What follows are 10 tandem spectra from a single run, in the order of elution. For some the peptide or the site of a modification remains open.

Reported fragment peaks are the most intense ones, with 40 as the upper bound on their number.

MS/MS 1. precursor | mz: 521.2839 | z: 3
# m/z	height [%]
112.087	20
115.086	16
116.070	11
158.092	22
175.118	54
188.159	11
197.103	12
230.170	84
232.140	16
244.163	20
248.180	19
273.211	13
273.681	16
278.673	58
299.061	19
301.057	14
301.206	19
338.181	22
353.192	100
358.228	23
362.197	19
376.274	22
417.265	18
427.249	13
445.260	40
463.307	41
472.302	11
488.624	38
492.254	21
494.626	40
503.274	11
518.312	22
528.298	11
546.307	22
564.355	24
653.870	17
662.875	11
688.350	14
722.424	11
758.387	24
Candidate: [TMT6plex]-TRS[Phospho]VSGTTSK[TMT6plex], 85%; or [TMT6plex]-TRSVS[Phospho]GTTSK[TMT6plex], 5%
The doubt is over which residue is modified.
Labelled peaks, assuming the first:
ion	m/z
immonium R-NH3	112.09
cleaved tag	230.17
b2++	244.16
b3-H3PO4++	278.67
y1+	376.27
y2+	463.31
parent-H3PO4+++	488.62
y3+	564.36
y5+	722.42

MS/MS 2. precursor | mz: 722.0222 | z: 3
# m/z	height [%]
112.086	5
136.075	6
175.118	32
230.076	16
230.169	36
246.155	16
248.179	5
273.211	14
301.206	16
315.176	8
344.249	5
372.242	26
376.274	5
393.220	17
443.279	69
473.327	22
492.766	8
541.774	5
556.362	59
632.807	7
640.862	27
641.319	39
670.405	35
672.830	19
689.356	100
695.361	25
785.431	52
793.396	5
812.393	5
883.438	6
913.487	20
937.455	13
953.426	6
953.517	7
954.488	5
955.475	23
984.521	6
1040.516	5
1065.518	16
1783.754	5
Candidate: [TMT6plex]-AAALNDQAGAGSAGGGPRS[Phospho]AR, 90%; or [TMT6plex]-AAALNDQAGAGS[Phospho]AGGGPRSAR, 5%
The doubt is over which residue is modified.
Labelled peaks, assuming the first:
ion	m/z
immonium R-NH3	112.09
y1+	175.12
ND internal	230.08
cleaved tag	230.17
y2+	246.16
a1+	273.21
b1+	301.21
y3-H3PO4+	315.18
a2+	344.25
b2+	372.24
b3+	443.28
y13-H3PO4++	541.77
b4+	556.36
y15-H3PO4++	641.32
b5+	670.41
parent-H3PO4+++	689.36
b6+	785.43
y18-H3PO4++	812.39
y20-H3PO4++	883.44
b7+	913.49
y11-H3PO4+	954.49
b8+	984.52

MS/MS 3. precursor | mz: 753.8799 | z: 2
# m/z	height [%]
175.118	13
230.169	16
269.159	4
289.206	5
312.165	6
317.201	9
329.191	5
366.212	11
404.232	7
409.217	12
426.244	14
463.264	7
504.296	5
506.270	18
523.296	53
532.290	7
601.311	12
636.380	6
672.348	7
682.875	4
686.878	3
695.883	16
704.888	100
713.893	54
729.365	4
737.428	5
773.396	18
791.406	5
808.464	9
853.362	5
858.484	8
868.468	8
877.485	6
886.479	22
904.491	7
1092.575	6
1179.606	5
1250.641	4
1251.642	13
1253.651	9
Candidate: [TMT6plex]-SSQS[Phospho]ATLPPPGR, 99%
Labelled peaks:
ion	m/z
y1+	175.12
cleaved tag	230.17
a1+	289.21
y3-NH3+	312.17
b1+	317.20
y3+	329.19
b2+	404.23
y4-NH3+	409.22
y4+	426.24
a3+	504.30
y5-NH3+	506.27
y5+	523.30
b3+	532.29
b4-H3PO4+	601.31
y6+	636.38
b5-H3PO4+	672.35
parent-H3PO4++	704.89
y7+	737.43
b6-H3PO4+	773.40
y8+	808.46
b6-H2O+	853.36
y9-H3PO4+	877.49
b7-H3PO4+	886.48
y11-H3PO4+	1092.58

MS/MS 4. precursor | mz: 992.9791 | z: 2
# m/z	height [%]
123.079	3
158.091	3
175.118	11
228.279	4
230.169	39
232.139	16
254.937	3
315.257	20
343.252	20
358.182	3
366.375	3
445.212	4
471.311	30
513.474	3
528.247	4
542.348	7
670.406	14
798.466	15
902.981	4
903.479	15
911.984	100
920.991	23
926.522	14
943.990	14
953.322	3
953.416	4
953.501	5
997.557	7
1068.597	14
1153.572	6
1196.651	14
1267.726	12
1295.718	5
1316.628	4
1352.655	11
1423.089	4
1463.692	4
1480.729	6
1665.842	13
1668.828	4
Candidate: [TMT6plex]-LQAQQQAAQVM[Oxidation]SGS[Phospho]GR, 85%; or [TMT6plex]-LQAQQQAAQVM[Oxidation]S[Phospho]GSGR, 15%
The doubt is over which residue is modified.
Labelled peaks, assuming the first:
ion	m/z
y1-NH3+	158.09
y1+	175.12
cleaved tag	230.17
y2+	232.14
a1+	315.26
b1+	343.25
y4-H3PO4+	358.18
y5-H3PO4+	445.21
b2+	471.31
b3+	542.35
b4+	670.41
b5+	798.47
b6+	926.52
parent-H3PO4++	943.99
b7+	997.56
b8+	1068.60
b9+	1196.65
a10+	1267.73
b10+	1295.72

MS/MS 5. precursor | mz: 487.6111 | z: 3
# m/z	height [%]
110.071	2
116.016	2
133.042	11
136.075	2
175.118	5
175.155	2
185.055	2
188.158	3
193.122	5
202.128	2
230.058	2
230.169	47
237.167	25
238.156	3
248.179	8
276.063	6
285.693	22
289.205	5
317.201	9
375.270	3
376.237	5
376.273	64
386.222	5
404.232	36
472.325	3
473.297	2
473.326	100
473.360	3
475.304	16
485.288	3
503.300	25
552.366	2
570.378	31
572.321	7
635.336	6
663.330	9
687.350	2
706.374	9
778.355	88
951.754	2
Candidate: [TMT6plex]-SSVC[Carbamidomethyl]DIPPK[TMT6plex], 99%
Labelled peaks:
ion	m/z
immonium C(cam)	133.04
cleaved tag	230.17
y2++	237.17
C[Carbamidomethyl]D internal	276.06
y3++	285.69
a1+	289.21
b1+	317.20
a2+	376.24
y1+	376.27
b2-H2O+	386.22
b2+	404.23
y2+	473.33
a3+	475.30
b3-H2O+	485.29
b3+	503.30
y3-H2O+	552.37
y3+	570.38
a4+	635.34
b4+	663.33
b5+	778.36

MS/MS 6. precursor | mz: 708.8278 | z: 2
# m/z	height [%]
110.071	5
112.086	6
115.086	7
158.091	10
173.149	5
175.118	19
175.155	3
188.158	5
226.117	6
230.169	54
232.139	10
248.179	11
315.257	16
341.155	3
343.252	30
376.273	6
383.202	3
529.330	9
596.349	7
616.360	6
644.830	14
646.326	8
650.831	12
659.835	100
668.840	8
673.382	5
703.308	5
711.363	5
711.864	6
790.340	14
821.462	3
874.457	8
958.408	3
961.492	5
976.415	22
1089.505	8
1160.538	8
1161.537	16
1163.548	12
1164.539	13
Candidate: [TMT6plex]-LWSGSGGSGS[Phospho]GR, 85%; or [TMT6plex]-LWSGSGGS[Phospho]GSGR, 10%
The doubt is over which residue is modified.
Labelled peaks, assuming the first:
ion	m/z
immonium R-NH3	112.09
y1-NH3+	158.09
y1+	175.12
cleaved tag	230.17
y2+	232.14
a1+	315.26
b1+	343.25
b2+	529.33
b3+	616.36
parent-H3PO4++	659.84
b4+	673.38
y9-H3PO4+	703.31
y10-H3PO4+	790.34
b7+	874.46
b8+	961.49
y11-H3PO4+	976.42

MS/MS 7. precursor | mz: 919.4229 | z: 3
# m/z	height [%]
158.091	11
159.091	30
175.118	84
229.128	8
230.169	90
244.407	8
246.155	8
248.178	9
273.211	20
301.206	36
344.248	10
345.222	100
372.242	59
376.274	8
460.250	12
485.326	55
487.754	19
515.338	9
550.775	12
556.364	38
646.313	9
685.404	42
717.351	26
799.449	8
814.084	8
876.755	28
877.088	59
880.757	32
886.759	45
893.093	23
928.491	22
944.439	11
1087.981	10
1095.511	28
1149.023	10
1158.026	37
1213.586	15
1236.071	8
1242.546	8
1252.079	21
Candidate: [TMT6plex]-AALAEGGEGGGNWESS[Phospho]TRAGEDVAR, 55%; or [TMT6plex]-AALAEGGEGGGNWES[Phospho]STRAGEDVAR, 35%; or [TMT6plex]-AALAEGGEGGGNWESST[Phospho]RAGEDVAR, 10%
The doubt is over which residue is modified.
Labelled peaks, assuming the first:
ion	m/z
y1-NH3+	158.09
immonium W	159.09
y1+	175.12
y2-NH3+	229.13
cleaved tag	230.17
y2+	246.16
a1+	273.21
b1+	301.21
a2+	344.25
y3+	345.22
b2+	372.24
y4+	460.25
b3+	485.33
y9++	487.75
b4+	556.36
y6+	646.31
b5+	685.40
y7+	717.35
b7+	799.45
parent-H3PO4+++	886.76
b8+	928.49
b12+	1213.59

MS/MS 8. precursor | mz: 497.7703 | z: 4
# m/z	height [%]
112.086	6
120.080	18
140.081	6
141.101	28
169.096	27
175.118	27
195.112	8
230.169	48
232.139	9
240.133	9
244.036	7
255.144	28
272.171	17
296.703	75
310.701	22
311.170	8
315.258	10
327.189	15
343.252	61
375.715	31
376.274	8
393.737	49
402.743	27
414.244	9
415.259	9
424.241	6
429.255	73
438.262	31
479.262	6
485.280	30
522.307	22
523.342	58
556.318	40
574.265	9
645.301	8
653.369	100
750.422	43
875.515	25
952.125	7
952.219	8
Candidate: [TMT6plex]-LPT[Phospho]PPSAPAPPPAAAAPR, 98%
Labelled peaks:
ion	m/z
immonium R-NH3	112.09
AP-CO internal	141.10
AP internal	169.10
y1+	175.12
PP internal	195.11
cleaved tag	230.17
APA internal	240.13
y2-NH3+	255.14
y2+	272.17
PAAA internal	311.17
a1+	315.26
y7++	327.19
b1+	343.25
y8++	375.72
y4+	414.24
y9++	424.24
PPAAAA internal	479.26
y5+	485.28
b3-H3PO4+	523.34
y6+	556.32
y7+	653.37
y8+	750.42
b7-H3PO4+	875.52

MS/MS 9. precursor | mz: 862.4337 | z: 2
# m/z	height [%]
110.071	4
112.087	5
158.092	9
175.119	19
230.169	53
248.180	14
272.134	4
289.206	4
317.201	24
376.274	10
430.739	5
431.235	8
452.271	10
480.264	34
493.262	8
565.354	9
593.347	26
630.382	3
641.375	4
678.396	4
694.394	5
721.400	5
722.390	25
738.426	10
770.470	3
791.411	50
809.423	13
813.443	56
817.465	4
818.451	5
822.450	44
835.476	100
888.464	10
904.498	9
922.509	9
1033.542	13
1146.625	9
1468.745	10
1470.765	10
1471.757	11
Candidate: [TMT6plex]-SYLES[Phospho]PPPLAAGGR, 99%
Labelled peaks:
ion	m/z
immonium R-NH3	112.09
y1-NH3+	158.09
y1+	175.12
cleaved tag	230.17
y3-NH3+	272.13
a1+	289.21
b1+	317.20
y5+	431.24
a2+	452.27
b2+	480.26
a3+	565.35
b3+	593.35
y7+	641.38
a4+	694.39
y8-NH3+	721.40
b4+	722.39
y8+	738.43
b5-H3PO4+	791.41
parent-H3PO4++	813.44
y9-NH3+	818.45
y9+	835.48
b6-H3PO4+	888.46
y10-H3PO4+	904.50
y11-H3PO4+	1033.54
y12-H3PO4+	1146.63

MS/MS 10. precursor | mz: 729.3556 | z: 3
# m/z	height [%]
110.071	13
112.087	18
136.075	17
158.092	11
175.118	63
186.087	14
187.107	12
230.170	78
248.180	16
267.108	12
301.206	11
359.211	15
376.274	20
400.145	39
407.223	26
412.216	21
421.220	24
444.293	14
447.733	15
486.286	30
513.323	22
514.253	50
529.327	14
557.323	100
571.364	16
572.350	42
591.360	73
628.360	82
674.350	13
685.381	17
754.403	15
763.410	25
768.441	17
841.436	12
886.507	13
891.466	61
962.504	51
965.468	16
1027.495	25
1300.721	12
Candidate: [TMT6plex]-AAGGAAGS[Phospho]SADVAGAGDFGLVR, 65%; or [TMT6plex]-AAGGAAGSS[Phospho]ADVAGAGDFGLVR, 30%
The doubt is over which residue is modified.
Labelled peaks, assuming the first:
ion	m/z
immonium R-NH3	112.09
y1-NH3+	158.09
y1+	175.12
AGG internal	186.09
cleaved tag	230.17
b1+	301.21
y4+	444.29
b4+	486.29
a5+	529.33
b5+	557.32
y5+	591.36
b6+	628.36
b7+	685.38
b8-H3PO4+	754.40
y7+	763.41
b9-H3PO4+	841.44
y9+	891.47
y10+	962.50
b11-H3PO4+	1027.50

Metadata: The material is from Chlamydomonas reinhardtii. Recorded for this sample: method: TMT 6-plex, Q Exactive Plus. The protease used was trypsin. Peptide fragmentation: HCD.